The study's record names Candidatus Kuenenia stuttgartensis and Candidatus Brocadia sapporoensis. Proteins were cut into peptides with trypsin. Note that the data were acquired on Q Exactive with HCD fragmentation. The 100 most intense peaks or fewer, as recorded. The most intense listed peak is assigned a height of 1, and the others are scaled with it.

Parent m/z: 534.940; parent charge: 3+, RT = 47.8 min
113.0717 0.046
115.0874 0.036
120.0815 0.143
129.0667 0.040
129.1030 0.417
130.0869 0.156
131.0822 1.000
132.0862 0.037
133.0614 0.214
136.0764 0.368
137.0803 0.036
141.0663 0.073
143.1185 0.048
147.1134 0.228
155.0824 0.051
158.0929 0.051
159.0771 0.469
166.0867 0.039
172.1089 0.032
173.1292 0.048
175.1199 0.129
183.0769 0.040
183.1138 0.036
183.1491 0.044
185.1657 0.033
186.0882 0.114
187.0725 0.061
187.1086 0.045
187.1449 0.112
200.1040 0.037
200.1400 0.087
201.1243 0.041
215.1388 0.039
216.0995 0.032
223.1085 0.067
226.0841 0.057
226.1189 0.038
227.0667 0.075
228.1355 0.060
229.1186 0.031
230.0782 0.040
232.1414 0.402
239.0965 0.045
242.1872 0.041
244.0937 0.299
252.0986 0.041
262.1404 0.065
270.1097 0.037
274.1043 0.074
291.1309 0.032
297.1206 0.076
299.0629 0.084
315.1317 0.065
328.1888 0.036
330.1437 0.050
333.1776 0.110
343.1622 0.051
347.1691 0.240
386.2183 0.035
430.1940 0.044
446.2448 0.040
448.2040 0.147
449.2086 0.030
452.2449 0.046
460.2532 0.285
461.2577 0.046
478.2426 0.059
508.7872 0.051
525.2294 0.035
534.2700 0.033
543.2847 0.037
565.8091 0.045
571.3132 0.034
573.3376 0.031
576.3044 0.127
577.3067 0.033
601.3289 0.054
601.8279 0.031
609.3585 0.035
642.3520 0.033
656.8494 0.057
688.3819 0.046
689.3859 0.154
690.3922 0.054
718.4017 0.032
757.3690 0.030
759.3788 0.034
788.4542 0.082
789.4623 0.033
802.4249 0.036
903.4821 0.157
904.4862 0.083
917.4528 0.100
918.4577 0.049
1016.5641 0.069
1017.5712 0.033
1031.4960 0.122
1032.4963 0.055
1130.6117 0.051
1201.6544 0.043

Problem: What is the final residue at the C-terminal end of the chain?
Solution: K (lysine).

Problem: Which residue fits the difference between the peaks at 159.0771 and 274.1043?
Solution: Measured gap 115.0272 versus residue mass 115.0269: a match to aspartate (D).

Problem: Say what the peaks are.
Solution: 147.11 = y1; 262.14 = y2; 333.18 = y3; 448.20 = y4; 576.30 = y5; 689.39 = y6; 788.45 = y7; 903.48 = y8; 452.24 = y8++; 1016.56 = y9; 508.79 = y9++; 1130.61 = y10; 565.81 = y10++; 1201.65 = y11; 601.33 = y11++; 159.08 = b2; 274.10 = b3; 129.10 = y1-H2O; 130.09 = y1-NH3; 430.19 = y4-H2O; 386.22 = y7-NH3++; 656.85 = y12-NH3++; 141.07 = b2-H2O; 131.08 = a2; 315.13 = internal-ADQ; 328.19 = internal-LDV; 343.16 = internal-NLD; 132.09 = a2 isotope; 449.21 = y4 isotope; 577.31 = y5 isotope; 601.83 = y11++ isotope; 690.39 = y6 isotope; 789.46 = y7 isotope; 904.49 = y8 isotope; 1017.57 = y9 isotope

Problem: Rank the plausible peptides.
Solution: SADQANLDVLKDADK (0.99)